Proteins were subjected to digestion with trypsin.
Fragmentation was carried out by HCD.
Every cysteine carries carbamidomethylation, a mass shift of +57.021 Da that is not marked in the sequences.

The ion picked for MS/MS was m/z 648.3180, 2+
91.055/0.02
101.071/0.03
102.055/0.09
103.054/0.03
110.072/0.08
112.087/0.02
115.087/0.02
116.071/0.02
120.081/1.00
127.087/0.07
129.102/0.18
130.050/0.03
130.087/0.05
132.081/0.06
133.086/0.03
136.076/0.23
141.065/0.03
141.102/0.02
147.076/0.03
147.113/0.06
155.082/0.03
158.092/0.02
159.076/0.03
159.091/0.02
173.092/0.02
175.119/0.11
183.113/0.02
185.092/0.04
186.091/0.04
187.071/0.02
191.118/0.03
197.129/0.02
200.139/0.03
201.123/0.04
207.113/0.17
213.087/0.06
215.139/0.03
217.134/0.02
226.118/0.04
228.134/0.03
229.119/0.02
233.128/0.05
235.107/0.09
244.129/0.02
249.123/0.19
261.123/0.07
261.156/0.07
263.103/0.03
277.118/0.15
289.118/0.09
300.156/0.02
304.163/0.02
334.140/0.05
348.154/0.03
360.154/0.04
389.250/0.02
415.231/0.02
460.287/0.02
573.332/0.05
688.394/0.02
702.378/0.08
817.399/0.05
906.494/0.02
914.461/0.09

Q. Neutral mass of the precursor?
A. It is 1294.621 Da, since (m/z − 1.00728) × 2 gives that value.

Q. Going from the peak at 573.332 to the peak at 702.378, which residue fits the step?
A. The distance between the peaks is 129.046, which fits the residue mass of glutamate (E), 129.043.

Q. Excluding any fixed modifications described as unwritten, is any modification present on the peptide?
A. No reportable modification.

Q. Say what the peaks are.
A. y(1)+ = 175.119 | y(2)+ = 304.163 | y(5)+ = 573.332 | y(6)+ = 702.378 | y(7)+ = 817.399 | y(8)+ = 914.461 | b(2)+ = 235.107 | y(1)-NH3+ = 158.092 | a(2)+ = 207.113 | EG-CO internal = 159.076 | PD-CO internal = 185.092 | EG internal = 187.071 | PD internal = 213.087 | FPD internal = 360.154 | Imm-E = 102.055 | Imm-R-NH3 = 112.087 | Imm-F = 120.081 | Imm-Y = 136.076

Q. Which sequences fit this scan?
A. AYFPDEGVLER
Confidence: confident, 99%

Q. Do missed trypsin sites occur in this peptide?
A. None were missed.

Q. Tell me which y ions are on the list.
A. y1, y2, y5, y6, y7 and y8.